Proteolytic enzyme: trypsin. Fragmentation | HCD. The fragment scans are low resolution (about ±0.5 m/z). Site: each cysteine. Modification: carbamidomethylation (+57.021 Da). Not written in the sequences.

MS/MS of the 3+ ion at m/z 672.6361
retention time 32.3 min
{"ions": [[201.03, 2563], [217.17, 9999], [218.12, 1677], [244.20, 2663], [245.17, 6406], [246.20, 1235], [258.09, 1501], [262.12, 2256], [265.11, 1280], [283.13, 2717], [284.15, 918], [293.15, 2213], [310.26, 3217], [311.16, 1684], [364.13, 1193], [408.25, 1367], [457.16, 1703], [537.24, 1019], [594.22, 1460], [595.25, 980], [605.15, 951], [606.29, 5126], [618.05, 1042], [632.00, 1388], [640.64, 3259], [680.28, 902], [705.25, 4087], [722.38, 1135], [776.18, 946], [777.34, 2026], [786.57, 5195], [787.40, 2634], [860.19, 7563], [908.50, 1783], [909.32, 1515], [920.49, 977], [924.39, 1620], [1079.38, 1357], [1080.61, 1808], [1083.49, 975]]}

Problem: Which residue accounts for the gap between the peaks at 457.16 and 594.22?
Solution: The gap equals 137.06 and corresponds to histidine (H), which has a residue mass of 137.06.

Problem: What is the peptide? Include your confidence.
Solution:
1) AEPFYEAEGYHQHFYK	very high

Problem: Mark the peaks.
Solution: b2 = 201.03, y2-NH3 = 293.15, y2 = 310.26, y3 = 457.16, y4 = 594.22, y9++ = 605.15, y14+++ = 606.29, y10++ = 640.64, y11++ = 705.25, y5 = 722.38, y12-H2O++ = 777.34, y12++ = 786.57, y13++ = 860.19, y14++ = 908.50, y8 = 1079.38